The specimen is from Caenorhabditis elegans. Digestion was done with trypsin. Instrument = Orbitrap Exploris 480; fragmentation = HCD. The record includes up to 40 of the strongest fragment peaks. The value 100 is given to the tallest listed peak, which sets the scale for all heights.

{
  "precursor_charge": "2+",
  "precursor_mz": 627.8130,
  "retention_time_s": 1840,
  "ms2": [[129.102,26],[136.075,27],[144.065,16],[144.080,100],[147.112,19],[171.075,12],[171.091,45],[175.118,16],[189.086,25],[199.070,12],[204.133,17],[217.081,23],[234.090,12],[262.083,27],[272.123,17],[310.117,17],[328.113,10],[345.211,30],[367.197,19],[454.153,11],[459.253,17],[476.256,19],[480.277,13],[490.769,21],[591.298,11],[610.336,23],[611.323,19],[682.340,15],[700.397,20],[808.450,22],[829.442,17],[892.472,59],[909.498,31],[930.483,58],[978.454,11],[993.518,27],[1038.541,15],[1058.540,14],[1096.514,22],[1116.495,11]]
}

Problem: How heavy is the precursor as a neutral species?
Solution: 1253.611 Da, found by subtracting 1.00728 from the m/z and multiplying the difference by 2.

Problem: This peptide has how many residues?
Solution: 11 amino acid residues.

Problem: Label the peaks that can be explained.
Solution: y_1 147.11 | y_2 204.13 | y_3 367.20 | y_4 480.28 | y_7 808.45 | y_8 909.50 | y_9 1038.54 | b_2 217.08 | y_1-H2O 129.10 | y_8-NH3 892.47 | b_2-H2O 199.07 | b_3-H2O 328.11 | a_2 189.09 | imm. Y 136.08

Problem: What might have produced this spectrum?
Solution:
- DTETSLQIYGK [99%]